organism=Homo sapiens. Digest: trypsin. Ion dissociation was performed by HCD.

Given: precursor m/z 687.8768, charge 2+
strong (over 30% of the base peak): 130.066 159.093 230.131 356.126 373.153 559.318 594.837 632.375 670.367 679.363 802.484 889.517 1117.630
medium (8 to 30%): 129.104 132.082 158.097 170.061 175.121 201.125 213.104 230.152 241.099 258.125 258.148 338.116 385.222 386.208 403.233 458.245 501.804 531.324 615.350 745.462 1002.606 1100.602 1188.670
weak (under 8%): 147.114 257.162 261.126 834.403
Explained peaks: y1-H2O (129.104), y1 (147.114), immonium W (159.093), LS internal (201.125), a2 (230.131), TK internal (230.152), y2-H2O (257.162), b2 (258.125), y2-NH3 (258.148), b3 (373.153), y3-H2O (385.222), y3-NH3 (386.208), y3 (403.233), y9 2+ (501.804), y4 (531.324), y10 2+ (559.318), y11 2+ (594.837), y5-NH3 (615.350), y5 (632.375), p-NH3 2+ (679.363), y6 (745.462), y7 (802.484), y8 (889.517), y9 (1002.606), y10-NH3 (1100.602), y10 (1117.630), y11 (1188.670)
Peptide: WADLSGITKQQK - firm
Chemical formula: C61H99N17O19
Theoretical neutral mass: 1373.7303 Da
Mass error: +6.3 ppm
Bond coverage: 10 of 11
Source protein: Kallistatin (SERPINA4, P29622)
Organism: Homo sapiens
Residues the ladder does not order: none